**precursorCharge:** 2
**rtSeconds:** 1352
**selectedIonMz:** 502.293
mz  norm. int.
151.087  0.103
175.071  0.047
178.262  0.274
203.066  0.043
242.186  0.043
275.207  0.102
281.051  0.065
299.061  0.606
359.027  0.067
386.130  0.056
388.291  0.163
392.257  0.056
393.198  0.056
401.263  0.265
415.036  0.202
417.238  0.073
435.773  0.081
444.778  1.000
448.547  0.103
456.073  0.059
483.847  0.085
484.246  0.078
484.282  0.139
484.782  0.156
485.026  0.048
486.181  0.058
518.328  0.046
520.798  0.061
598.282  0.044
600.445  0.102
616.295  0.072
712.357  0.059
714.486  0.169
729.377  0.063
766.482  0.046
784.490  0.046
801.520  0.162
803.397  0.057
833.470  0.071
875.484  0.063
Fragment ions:
275.207 y2
388.291 y3
600.445 y5
714.486 y6
801.520 y7
401.263 y7++
444.778 y8++
203.066 b2
616.295 b6
729.377 b7
784.490 y7-NH3
392.257 y7-H2O++
435.773 y8-H2O++
386.130 b4-H2O
486.181 b5-NH3
598.282 b6-H2O
712.357 b7-NH3
175.071 a2
242.186 int LK
ID: DSSNVILKK
Assignment confidence: very high, 99%
Lower-ranked matches: -
Modified residues: none | Molecular formula: C43H78N12O15 | Explained intensity: 52% | Backbone bonds with an ion: 6 of 8 | Neutral mass: 1002.571 Da | Residues whose order the peaks leave open: V5-I6

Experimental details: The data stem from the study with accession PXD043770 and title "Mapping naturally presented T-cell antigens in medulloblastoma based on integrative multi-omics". Sample organism: Homo sapiens. Sample details: material: brain tumor tissue; clinical group: medulloblastoma; extract: HLA class I immunoprecipitation (W6/32). Proteolytic digestion was not part of the sample preparation. MS2 spectra: CID, acquired on Orbitrap Fusion Lumos.